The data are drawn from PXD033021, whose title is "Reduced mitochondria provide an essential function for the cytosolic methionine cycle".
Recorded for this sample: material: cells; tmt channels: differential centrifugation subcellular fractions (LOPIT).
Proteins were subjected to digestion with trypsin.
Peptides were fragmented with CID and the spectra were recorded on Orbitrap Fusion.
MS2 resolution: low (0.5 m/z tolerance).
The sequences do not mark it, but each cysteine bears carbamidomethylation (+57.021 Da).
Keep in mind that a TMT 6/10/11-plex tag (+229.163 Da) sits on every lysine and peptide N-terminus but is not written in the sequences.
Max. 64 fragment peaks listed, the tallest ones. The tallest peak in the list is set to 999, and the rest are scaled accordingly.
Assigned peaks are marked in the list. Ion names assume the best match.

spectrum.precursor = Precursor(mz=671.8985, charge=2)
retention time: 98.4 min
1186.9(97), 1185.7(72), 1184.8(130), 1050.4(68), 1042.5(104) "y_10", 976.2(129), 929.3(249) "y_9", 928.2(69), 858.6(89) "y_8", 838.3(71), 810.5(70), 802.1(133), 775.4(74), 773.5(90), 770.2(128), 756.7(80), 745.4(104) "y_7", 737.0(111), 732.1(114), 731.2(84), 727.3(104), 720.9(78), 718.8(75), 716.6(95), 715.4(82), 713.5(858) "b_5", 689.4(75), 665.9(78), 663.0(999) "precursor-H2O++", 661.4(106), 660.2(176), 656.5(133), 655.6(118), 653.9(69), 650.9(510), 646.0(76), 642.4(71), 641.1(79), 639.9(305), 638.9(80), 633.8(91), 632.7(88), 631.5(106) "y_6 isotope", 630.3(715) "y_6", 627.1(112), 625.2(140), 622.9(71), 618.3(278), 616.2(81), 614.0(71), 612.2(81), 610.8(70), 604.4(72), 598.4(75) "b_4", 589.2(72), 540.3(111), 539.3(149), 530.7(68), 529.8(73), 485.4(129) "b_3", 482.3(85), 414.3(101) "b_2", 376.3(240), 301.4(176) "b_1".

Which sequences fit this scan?
ALALDISSAPR
Confidence: 0.99